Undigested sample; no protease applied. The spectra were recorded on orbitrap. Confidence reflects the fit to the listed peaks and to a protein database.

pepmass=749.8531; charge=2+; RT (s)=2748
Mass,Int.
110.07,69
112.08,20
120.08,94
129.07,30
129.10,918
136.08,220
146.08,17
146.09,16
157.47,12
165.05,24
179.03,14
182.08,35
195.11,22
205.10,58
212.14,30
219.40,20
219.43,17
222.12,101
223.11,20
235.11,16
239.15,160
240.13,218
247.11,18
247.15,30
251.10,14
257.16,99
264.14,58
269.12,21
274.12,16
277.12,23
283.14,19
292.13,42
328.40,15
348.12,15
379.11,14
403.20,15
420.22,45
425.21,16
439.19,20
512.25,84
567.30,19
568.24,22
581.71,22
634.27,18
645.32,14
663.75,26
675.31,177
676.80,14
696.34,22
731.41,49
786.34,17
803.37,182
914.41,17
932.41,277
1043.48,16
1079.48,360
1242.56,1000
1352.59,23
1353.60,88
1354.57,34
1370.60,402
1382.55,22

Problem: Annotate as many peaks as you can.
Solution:
y1 +Y 182.08
y2 +S 269.12
y3 +R 425.21
y4 +S 512.25
y5 +Y 675.31
y6 +Q 803.37
y7 +E 932.41
y8 +F 1079.48
y9 +Y 1242.56
y10 +Q 1370.60
b2 +KQ 257.16
b3 +Y 420.22
b4 +F 567.30
b5 +E 696.34
y2-H2O 251.10
y6-NH3 786.34
y7-H2O 914.41
y10-H2O 1352.59
y10-NH3 1353.60
y10-H2O++ 676.80
b2-H2O 239.15
b2-NH3 240.13
b3-NH3 403.20
internal QY-CO 264.14
internal FE 277.12
internal QY 292.13
internal QYF 439.19
internal QYFE 568.24
F immonium 120.08
Y immonium 136.08

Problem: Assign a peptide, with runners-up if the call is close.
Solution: KQYFEQYSRSY
Match probability: 99%

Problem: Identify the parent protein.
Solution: Tight junction protein 1 (TJP1, Q07157), residues 1189 to 1199.

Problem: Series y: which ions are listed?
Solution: y1, y2, y3, y4, y5, y6, y7, y8, y9 and y10.

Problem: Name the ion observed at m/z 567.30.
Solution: Identity of m/z 567.30: b4 - the first 4 residues (KQYF), charge 1+.

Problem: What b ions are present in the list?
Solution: b2, b3, b4 and b5.